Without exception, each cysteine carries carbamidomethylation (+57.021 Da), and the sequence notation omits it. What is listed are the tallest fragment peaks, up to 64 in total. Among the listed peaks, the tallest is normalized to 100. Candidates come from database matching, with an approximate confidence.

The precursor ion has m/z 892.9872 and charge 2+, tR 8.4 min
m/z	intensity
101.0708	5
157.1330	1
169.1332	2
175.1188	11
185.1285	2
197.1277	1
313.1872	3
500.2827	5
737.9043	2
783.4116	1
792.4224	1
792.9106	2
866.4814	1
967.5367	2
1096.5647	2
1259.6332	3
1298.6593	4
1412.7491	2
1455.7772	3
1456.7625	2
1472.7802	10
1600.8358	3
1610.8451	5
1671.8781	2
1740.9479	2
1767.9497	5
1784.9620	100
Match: LAQPVYETVQRPLDR - good
Bonds covered: 5 of 14 | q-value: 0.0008 | Precursor neutral mass: 1783.960 Da | Residues whose order the peaks leave open: P4-R11, P12-D14
Fragment annotation: 175.1188 = y1, 500.2827 = y4, 1472.7802 = y12, 1600.8358 = y13, 1671.8781 = y14, 185.1285 = b2, 313.1872 = b3, 1610.8451 = b14, 866.4814 = y7-NH3, 967.5367 = y8-NH3, 1096.5647 = y9-NH3, 1259.6332 = y10-NH3, 783.4116 = b7-H2O, 157.1330 = a2, 1784.9620 = p, 101.0708 = immonium Q

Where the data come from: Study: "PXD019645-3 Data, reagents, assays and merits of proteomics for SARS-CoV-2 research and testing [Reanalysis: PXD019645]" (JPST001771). Conditions of this sample: material: cells. Enzyme: trypsin. Tandem mass spectra were obtained on Orbitrap Fusion Lumos.